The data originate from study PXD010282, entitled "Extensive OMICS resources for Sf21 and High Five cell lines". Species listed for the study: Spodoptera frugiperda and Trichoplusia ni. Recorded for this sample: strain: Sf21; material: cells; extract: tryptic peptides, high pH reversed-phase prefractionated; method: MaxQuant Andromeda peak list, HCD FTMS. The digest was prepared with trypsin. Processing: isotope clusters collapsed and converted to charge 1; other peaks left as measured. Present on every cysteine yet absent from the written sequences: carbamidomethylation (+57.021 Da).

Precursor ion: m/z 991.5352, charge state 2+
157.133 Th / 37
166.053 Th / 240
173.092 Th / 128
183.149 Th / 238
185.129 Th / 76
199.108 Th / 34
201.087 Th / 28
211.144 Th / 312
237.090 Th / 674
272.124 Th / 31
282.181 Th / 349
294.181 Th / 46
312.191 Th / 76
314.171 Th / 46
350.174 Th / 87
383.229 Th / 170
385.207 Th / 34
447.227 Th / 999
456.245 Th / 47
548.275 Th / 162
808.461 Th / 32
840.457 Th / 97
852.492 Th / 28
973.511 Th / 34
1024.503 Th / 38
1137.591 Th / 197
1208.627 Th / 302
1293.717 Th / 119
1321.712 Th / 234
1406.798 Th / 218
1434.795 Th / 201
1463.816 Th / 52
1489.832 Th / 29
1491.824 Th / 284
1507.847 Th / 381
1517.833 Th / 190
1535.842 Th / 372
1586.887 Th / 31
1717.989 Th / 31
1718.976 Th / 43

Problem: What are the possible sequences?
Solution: LAEAALDRPAEALLTPLAM(ox)
P(correct): 99%

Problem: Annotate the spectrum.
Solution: [(447.227, "y4"), (237.090, "y2"), (1507.847, "a15"), (1535.842, "b15"), (282.181, "int(PLA)"), (211.144, "int(PL)"), (1208.627, "b12"), (166.053, "y1"), (183.149, "int(PL-CO)"), (1321.712, "b13"), (1406.798, "a14"), (1434.795, "b14"), (1137.591, "b11"), (1517.833, "b15-H2O"), (383.229, "y4-CH4SO"), (548.275, "y5"), (173.092, "y2-CH4SO"), (1293.717, "a13"), (840.457, "b8"), (350.174, "y3"), (312.191, "int(LTP)"), (185.129, "b2"), (456.245, "b5"), (314.171, "b3"), (294.181, "int(LTP-H2O)"), (157.133, "a2"), (199.108, "int(TP)"), (385.207, "b4"), (272.124, "int(AEA)"), (201.087, "int(AE)")]

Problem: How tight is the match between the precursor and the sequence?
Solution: A theoretical m/z of 991.5350 puts the error at +0.2 ppm.

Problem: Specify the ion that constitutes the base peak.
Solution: m/z: 447.227 | Ion: y4 | Description: the last 4 residues (PLAM), charge 1+